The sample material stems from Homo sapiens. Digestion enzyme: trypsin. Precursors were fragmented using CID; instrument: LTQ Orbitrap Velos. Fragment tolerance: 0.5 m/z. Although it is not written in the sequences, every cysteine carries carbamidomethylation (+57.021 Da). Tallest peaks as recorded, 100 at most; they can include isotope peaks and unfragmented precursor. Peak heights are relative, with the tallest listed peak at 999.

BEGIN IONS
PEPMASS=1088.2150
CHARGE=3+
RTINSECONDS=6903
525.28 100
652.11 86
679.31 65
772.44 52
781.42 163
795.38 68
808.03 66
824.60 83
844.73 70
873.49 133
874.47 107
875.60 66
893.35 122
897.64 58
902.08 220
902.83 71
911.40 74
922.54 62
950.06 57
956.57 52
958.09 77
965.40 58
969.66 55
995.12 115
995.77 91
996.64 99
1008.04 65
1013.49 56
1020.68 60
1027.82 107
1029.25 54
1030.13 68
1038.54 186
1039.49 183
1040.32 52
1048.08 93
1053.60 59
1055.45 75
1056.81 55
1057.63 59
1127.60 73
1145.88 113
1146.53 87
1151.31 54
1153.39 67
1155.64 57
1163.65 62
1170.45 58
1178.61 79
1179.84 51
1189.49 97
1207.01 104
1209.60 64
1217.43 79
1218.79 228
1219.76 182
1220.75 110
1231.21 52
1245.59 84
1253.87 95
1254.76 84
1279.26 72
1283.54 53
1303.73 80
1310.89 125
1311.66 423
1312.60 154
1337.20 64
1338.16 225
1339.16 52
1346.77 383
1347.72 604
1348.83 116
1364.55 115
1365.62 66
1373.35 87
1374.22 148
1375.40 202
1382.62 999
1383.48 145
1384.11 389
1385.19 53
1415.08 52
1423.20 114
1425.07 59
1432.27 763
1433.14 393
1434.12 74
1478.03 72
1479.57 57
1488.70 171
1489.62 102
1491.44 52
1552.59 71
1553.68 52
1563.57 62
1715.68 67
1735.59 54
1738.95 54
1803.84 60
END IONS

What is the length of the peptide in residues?
Residues: 31.

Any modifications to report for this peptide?
Modified: yes (a heavy SILAC label on K29 and a heavy SILAC label on K31).

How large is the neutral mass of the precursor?
3261.623 Da = 3 × (m/z − 1.00728).

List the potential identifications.
1) SSIIVAADESTISWGPSPTFGELGYGDHK[+8.0142]PK[+8.0142]: 0.99

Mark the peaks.
525.28: y_4
679.31: y_6-18
781.42: y_14(2+)
808.03: b_16(2+)
873.49: y_16(2+)
902.08: y_17(2+)
995.12: y_18(2+)
1038.54: y_19(2+)
1145.88: y_21(2+)
1189.49: y_22(2+)
1253.87: y_23(2+)
1346.77: y_25(2+)
1373.35: y_26-18(2+)
1382.62: y_26(2+)
1488.70: y_28(2+)

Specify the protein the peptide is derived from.
Protein RCC2 (RCC2, Q9P258), residues 440 to 470.

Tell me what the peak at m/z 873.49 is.
The peak at m/z 873.49 is assigned to y_16(2+), which represents the last 16 residues (PSPTFGELGYGDHKPK), charge 2+.

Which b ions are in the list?
b16.

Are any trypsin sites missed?
The peptide contains none.